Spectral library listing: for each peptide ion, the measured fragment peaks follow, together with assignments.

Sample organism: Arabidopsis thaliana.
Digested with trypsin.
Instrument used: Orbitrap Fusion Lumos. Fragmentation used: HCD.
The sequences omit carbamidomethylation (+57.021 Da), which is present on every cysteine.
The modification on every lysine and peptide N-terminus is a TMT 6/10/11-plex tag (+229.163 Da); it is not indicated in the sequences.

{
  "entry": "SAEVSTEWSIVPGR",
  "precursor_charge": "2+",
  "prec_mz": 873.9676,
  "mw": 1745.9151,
  "mz_array": [159.092, 172.108, 175.119, 178.307, 178.316, 230.170, 269.161, 289.208, 312.167, 317.203, 329.194, 360.245, 388.240, 390.201, 428.262, 447.223, 489.288, 517.283, 532.312, 541.345, 560.307, 561.310, 588.356, 604.351, 616.352, 628.380, 631.345, 632.347, 703.383, 716.435, 717.437, 744.434, 745.432, 786.426, 804.433, 814.458, 830.485, 846.479, 851.956, 864.961, 865.465, 915.465, 933.474, 943.499, 1044.547, 1059.516, 1077.519, 1091.554, 1119.555, 1131.581, 1188.574, 1206.584, 1230.650, 1301.661, 1319.671, 1359.692, 1418.738, 1430.727, 1517.758, 1571.771, 1572.797, 1588.797, 1589.797, 1590.798],
  "intensity_array": [58, 30, 98, 208, 107, 339, 39, 52, 165, 131, 308, 49, 61, 98, 93, 119, 46, 290, 133, 36, 225, 391, 67, 56, 147, 59, 439, 929, 92, 34, 167, 162, 999, 30, 51, 158, 76, 390, 43, 97, 129, 40, 218, 30, 63, 69, 32, 36, 55, 145, 95, 155, 125, 83, 71, 72, 83, 74, 91, 38, 46, 106, 242, 325],
  "ann": ["Imm-W", "", "y1", "", "", "whole tag", "", "a1", "y3-17", "b1", "y3", "a2", "b2", "", "y4", "", "a3", "b3", "", "y5", "", "", "a4", "", "b4", "y6", "", "", "b5", "", "", "", "", "b6-18", "b6", "y7", "", "", "", "prec-18^2", "prec-18^2 isotope", "b7-18", "b7", "y8", "y9", "", "", "a8", "b8", "y10", "b9-18", "b9", "y11", "b10-18", "b10", "y12", "b11", "y13", "", "", "", "", "", ""]
}
ID confidence: near certain